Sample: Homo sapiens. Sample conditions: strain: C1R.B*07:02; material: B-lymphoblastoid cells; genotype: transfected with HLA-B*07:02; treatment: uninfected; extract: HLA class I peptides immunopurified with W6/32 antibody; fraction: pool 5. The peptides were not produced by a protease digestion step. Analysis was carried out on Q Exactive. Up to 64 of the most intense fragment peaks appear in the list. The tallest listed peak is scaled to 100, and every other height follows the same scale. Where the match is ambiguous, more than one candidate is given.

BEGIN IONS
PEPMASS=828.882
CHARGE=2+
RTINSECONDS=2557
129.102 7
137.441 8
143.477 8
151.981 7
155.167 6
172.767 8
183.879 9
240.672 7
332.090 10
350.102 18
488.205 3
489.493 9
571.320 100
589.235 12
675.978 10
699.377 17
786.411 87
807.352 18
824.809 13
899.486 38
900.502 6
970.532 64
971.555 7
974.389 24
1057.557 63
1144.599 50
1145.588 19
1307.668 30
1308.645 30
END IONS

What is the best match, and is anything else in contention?
DSM(+15.99)YSSALSQPGLER
Confidence: almost certain

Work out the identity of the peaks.
y5 (571.320) | y7 (786.411) | y9 (970.532) | y10 (1057.557) | y11 (1144.599) | y8 (899.486) | y12 (1307.668) | b8-CH4SO (807.352) | b3 (350.102) | y6 (699.377) | b3-H2O (332.090)

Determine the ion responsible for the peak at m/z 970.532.
That peak, m/z 970.532, is y9: the last 9 residues (ALSQPGLER), charge 1+.

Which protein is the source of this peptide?
Next to BRCA1 gene 1 protein (NBR1, Q14596), residues 748 to 762.

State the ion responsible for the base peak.
mz=571.320; ion=y5; description=the last 5 residues (PGLER), charge 1+